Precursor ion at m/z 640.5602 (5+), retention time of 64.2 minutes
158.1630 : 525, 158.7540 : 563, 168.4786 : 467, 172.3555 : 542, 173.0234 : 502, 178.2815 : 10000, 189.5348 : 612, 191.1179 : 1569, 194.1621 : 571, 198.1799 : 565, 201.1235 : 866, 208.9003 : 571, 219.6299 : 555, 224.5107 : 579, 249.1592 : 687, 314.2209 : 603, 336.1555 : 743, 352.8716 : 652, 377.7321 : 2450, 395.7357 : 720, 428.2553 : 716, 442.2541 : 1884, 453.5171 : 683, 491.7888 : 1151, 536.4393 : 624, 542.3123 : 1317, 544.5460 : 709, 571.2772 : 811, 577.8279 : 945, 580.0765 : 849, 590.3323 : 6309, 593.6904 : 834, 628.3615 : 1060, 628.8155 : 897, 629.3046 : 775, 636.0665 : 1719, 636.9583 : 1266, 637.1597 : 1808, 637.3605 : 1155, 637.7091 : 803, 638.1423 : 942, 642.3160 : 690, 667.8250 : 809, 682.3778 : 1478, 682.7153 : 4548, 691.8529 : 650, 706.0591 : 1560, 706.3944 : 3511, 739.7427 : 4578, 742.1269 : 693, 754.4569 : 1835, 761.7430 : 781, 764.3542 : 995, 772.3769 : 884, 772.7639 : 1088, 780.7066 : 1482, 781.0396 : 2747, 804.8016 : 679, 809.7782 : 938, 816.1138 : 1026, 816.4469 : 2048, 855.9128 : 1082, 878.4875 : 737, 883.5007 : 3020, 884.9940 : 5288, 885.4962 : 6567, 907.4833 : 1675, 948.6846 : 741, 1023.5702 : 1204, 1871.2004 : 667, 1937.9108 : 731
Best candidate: VRLTNGIEVTAYIPGIGHNLQEHSVVLIR
Estimated probability: 0.60
Precursor neutral mass: 3197.765 Da
Identified fragments: int. TAY 336.16, b7 2+ 377.73, b8 2+ 442.25, b9 2+ 491.79, b10 2+ 542.31, b11 2+ 577.83, y16 3+ 590.33, prec-H2O 5+ 636.96, prec-NH3 5+ 637.16, prec-NH3 5+ M+1 637.36, y18 3+ 682.38, y19 3+ 706.06, y19 3+ M+1 706.39, y20 3+ 739.74, b7 754.46, y21 3+ 772.76, b8 883.50, y16 2+ 884.99, y16 2+ M+1 885.50

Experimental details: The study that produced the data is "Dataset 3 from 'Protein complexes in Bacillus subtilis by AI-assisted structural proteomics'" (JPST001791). Species: Bacillus subtilis subsp. subtilis str. 168. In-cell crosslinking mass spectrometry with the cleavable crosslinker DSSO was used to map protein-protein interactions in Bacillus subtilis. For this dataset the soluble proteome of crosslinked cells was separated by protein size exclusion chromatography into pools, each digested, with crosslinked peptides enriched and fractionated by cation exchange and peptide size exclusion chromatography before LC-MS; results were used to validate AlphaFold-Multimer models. Sample details: strain: 168; material: cells, soluble proteome; treatment: in-cell crosslinking with DSSO; extract: crosslinked peptides enriched by cation exchange and size exclusion chromatography. The sample was digested using trypsin. The mass spectrometer was Orbitrap Fusion Lumos.